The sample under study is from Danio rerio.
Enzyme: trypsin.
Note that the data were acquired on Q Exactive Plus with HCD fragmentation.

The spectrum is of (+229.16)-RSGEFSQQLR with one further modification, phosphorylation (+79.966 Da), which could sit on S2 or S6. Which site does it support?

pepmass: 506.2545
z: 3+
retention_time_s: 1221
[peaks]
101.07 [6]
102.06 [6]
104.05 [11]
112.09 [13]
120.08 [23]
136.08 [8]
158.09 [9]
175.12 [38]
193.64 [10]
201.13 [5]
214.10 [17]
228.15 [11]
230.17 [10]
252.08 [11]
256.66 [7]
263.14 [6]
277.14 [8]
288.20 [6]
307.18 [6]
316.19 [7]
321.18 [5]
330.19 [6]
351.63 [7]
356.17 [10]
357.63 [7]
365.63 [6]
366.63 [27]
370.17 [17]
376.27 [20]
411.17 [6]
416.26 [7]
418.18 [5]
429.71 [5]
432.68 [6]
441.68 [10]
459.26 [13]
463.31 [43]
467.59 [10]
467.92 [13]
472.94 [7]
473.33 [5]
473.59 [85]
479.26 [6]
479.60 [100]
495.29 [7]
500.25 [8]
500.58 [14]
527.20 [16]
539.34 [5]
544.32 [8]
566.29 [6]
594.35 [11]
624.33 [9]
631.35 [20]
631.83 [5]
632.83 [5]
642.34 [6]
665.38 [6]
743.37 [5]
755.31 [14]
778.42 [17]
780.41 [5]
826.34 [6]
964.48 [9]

Localization to S2 is in line with b4(2+) at 370.17, y5 at 631.35 and y6 at 778.42; localization to S6 is not. Position of the modification: S2. Written out: (+229.16)-RS(+79.97)GEFSQQLR.

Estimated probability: 99%
Peak labels: 101.07 imm(Q), 102.06 imm(E), 112.09 imm(R-NH3), 120.08 imm(F), 158.09 y1-NH3, 175.12 y1, 193.64 b1(2+), 228.15 b2-H3PO4(2+), 230.17 cleaved tag, 256.66 b3-H3PO4(2+), 277.14 b2(2+), 288.20 y2, 321.18 b4-H3PO4(2+), 370.17 b4(2+), 416.26 y3, 473.59 parent-H3PO4(3+), 500.25 parent-H2O(3+), 500.58 parent-NH3(3+), 544.32 y4, 566.29 b8-H3PO4(2+), 631.35 y5, 778.42 y6, 964.48 y8